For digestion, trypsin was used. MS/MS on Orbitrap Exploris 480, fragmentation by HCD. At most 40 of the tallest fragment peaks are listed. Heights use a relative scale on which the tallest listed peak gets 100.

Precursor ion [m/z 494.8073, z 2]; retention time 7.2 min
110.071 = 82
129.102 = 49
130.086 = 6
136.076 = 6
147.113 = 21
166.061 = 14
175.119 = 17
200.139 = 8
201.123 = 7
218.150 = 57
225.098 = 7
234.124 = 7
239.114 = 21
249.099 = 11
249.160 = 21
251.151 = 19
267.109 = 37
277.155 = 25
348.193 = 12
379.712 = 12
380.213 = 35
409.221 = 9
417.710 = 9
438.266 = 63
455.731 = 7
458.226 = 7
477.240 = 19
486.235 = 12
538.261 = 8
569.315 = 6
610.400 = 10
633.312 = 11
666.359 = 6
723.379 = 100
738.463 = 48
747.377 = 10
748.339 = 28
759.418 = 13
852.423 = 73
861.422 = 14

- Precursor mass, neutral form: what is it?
  Computed: 987.600 Da. Method: (m/z − 1.00728) × 2.

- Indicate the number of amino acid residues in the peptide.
  Residue count: 8.

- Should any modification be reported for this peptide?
  None.

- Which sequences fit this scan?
  IHQRPPLK (prob. 99%)

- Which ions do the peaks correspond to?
  147.113	y1
610.400	y5
738.463	y6
438.266	y7^2+
251.151	b2
129.102	y1-18
130.086	y1-17
110.071	imm(H)

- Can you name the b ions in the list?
  b2.

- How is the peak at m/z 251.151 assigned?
  The identity of the m/z 251.151 peak is b2: the first 2 residues (IH), charge 1+.

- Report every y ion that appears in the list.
  y1, y5, y6 and y7.